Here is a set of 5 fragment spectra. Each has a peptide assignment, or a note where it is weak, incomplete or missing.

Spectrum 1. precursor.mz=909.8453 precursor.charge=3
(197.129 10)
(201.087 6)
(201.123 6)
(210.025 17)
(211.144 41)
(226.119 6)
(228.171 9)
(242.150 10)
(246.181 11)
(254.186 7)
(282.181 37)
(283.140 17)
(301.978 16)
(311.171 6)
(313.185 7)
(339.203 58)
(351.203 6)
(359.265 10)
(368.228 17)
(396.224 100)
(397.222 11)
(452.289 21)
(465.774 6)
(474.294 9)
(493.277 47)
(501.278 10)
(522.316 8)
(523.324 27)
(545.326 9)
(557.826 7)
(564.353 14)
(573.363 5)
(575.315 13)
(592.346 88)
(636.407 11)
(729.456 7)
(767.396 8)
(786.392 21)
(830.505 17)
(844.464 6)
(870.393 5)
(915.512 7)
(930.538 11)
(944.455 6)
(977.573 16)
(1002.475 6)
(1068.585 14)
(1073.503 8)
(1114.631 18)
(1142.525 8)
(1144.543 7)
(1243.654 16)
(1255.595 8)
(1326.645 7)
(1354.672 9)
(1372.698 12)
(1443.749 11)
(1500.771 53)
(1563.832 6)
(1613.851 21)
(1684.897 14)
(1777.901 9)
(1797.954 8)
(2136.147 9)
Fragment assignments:
mz,ion
930.54,y(8)
465.77,y(8)++
Best hit: LEDNLPRLQTVLFQQQLGTLRDK as its M+2 isotope
Assignment confidence: 0.45
Next best: APSVKVDFDVSTQSLALSIPQKGLVK (prob. 0.05)
More than one peptide fits the precursor and some of the fragments.
Measured neutral mass: 2726.514 Da (M+2 peak)

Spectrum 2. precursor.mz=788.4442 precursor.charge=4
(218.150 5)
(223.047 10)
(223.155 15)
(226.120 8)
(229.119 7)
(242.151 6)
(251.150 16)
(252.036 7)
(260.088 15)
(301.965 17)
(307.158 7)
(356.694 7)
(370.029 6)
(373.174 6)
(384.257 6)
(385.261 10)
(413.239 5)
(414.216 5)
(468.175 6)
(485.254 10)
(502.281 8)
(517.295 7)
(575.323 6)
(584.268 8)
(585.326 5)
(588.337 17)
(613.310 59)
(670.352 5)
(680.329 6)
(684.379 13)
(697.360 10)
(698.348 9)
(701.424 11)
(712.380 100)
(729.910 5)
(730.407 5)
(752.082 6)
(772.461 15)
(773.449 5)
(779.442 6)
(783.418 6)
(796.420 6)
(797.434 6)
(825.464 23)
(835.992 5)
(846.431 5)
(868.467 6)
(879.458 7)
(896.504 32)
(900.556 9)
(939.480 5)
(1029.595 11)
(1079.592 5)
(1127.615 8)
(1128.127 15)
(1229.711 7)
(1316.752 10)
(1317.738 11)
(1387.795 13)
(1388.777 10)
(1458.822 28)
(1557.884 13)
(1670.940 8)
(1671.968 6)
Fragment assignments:
mz,ion
517.30,y(4)
588.34,y(5)
701.42,y(6)
772.46,y(7)
900.56,y(8)
1029.60,y(9)
1229.71,y(11)
1316.75,y(12)
1387.80,y(13)
1458.82,y(14)
729.91,y(14)++
1557.88,y(15)
779.44,y(15)++
835.99,y(16)++
1127.62,y(22)++
752.08,y(22)+++
251.15,b(2)
414.22,b(3)
485.25,b(4)
613.31,b(5)
307.16,b(5)++
712.38,b(6)
356.69,b(6)++
825.46,b(7)
413.24,b(7)++
896.50,b(8)
879.46,b(8)-NH3
223.16,a(2)
229.12,int. EV
242.15,int. QL
373.17,int. GSEV
584.27,int. PNGSEV
730.41,y(14)++ isotope
Best hit: HIYAQVIAPNGSEVLVAASTVEKAIAEQLK as its M+1 isotope
Assignment confidence: 0.90
Next best: none in contention
Mods: none
Theoretical neutral mass: 3148.7132 Da
Measured neutral mass: 3149.748 Da (M+1 peak)

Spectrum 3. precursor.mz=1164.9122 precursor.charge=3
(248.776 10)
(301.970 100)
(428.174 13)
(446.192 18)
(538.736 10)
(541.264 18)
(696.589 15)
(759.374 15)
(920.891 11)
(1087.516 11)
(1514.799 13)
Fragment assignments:
mz,ion
759.37,y(6)
1087.52,y(10)
1514.80,y(14)
446.19,b(4)
428.17,b(4)-H2O
541.26,b(5)-H2O
Best hit: TENTLLTTDAAFDKLGNGDKVTVGGVDYTYNAK as its M+1 isotope
Assignment confidence: 0.50
Next best: TENTLLTTDAAFDKLGN(deam)GDKVTVGGVDYTYNAK (prob. 0.10)
A deamidated peptide is hard to tell from a heavier isotope of the unmodified one.
Measured neutral mass: 3491.715 Da (M+1 peak)

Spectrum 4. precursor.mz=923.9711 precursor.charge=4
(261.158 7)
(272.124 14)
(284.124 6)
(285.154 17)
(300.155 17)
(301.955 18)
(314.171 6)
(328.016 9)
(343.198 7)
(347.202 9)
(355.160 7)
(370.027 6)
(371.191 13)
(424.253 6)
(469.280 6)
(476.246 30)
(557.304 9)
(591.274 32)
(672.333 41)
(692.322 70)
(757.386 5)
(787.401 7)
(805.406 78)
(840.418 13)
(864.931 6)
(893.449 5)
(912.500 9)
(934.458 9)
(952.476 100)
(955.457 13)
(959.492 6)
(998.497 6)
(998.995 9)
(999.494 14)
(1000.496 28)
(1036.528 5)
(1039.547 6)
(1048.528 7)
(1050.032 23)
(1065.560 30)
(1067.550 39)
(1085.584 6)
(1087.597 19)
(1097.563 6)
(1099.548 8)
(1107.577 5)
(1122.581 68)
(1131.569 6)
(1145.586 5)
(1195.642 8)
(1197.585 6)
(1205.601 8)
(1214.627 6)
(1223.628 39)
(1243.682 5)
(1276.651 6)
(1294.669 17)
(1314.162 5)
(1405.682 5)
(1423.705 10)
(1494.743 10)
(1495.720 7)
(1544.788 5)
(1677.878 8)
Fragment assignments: none
Best hit: unidentified
Measured neutral mass: 3691.855 Da

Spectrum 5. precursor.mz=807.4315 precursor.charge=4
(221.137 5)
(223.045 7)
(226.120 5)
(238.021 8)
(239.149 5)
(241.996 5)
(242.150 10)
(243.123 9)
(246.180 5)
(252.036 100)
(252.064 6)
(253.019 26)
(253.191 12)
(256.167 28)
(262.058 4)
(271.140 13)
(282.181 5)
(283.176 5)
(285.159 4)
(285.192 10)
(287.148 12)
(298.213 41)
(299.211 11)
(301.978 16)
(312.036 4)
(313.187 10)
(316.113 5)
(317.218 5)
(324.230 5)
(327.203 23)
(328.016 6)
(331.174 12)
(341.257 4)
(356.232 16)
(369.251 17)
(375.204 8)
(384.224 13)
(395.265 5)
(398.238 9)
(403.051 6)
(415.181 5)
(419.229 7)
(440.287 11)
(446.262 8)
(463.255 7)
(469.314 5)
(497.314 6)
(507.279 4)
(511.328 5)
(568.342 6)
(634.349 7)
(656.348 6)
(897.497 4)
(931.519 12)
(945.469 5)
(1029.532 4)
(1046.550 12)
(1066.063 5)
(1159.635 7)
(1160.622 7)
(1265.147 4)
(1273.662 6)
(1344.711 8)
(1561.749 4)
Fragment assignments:
mz,ion
317.22,y(3)
446.26,y(4)
931.52,y(8)
1046.55,y(9)
1159.64,y(10)
1344.71,y(12)
945.47,y(17)++
1066.06,y(19)++
298.21,b(3)
369.25,b(4)
440.29,b(5)
511.33,b(6)
568.34,b(7)
1029.53,y(9)-NH3
341.26,a(4)
242.15,int. AGI
256.17,int. LAA
271.14,int. AAAG
313.19,int. AAGI
316.11,int. AED
327.20,int. LAAA
415.18,int. AEDV
Best hit: AILAAAGIAEDVKISELSEGQIDTLRDEVAK as its M+1 isotope
Assignment confidence: 0.60
Next best: none in contention
Measured neutral mass: 3225.697 Da (M+1 peak)

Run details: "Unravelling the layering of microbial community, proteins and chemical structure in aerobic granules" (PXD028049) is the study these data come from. The study asks which microbes and proteins occupy successive layers of aerobic granular sludge granules. Granules were gradually disintegrated with a cation exchange resin under defined shear, and the biomass released at successive steps was collected for sequencing and metaproteomics. Cation-exchange resin extraction of layers under shear; liquid-liquid protein extraction, in-gel tryptic digestion, desalting; LC-ESI-MS/MS on a Q Exactive HF. The sample was digested using trypsin. Analysis was carried out on Q Exactive HF.